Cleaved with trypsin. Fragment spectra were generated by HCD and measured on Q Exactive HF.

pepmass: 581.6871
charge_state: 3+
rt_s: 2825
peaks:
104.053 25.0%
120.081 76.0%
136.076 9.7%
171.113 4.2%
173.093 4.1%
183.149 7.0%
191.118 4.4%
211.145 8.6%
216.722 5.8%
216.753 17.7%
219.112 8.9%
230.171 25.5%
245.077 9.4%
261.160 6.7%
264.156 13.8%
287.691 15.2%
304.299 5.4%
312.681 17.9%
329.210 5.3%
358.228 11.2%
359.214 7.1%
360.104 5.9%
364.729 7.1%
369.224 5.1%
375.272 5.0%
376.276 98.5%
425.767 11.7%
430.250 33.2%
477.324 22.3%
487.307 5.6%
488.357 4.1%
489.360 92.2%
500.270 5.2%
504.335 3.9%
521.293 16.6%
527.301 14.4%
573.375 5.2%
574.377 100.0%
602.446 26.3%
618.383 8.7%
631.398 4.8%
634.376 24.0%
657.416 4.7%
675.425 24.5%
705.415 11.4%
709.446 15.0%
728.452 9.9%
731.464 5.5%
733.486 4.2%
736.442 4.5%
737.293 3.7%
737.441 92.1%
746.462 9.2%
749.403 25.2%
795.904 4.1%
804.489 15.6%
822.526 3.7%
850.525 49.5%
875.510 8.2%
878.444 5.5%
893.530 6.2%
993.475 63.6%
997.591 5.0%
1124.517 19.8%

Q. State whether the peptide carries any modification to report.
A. Yes, the following: a TMT 6/10/11-plex tag on the N-terminus and a TMT 6/10/11-plex tag on K12.

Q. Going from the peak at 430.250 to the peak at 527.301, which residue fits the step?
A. That is a gap of 97.051, so it matches proline (P) (residue mass 97.053).

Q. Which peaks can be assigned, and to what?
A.
- 376.276: y1
- 477.324: y2
- 574.377: y3
- 287.691: y3 2+
- 675.425: y4
- 746.462: y5
- 893.530: y6
- 359.214: b1
- 430.250: b2
- 527.301: b3
- 737.441: b5
- 850.525: b6
- 997.591: b7
- 657.416: y4-H2O
- 329.210: y4-H2O 2+
- 728.452: y5-H2O
- 364.729: y5-H2O 2+
- 709.446: a5
- 822.526: a6
- 173.093: int AT
- 183.149: int PI-CO
- 191.118: int FA-CO
- 211.145: int PI
- 219.112: int FA
- 261.160: int IF
- 120.081: imm(F)
- 230.171: cleaved tag

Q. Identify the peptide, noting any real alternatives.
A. [TMT6plex]-EAPPIIFATPTK[TMT6plex] - very strong

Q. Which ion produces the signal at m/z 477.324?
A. m/z 477.324 corresponds to y2, i.e. the last 2 residues (TK), charge 1+.

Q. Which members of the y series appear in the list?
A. y1, y2, y3, y4, y5 and y6.

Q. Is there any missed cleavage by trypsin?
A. There are none.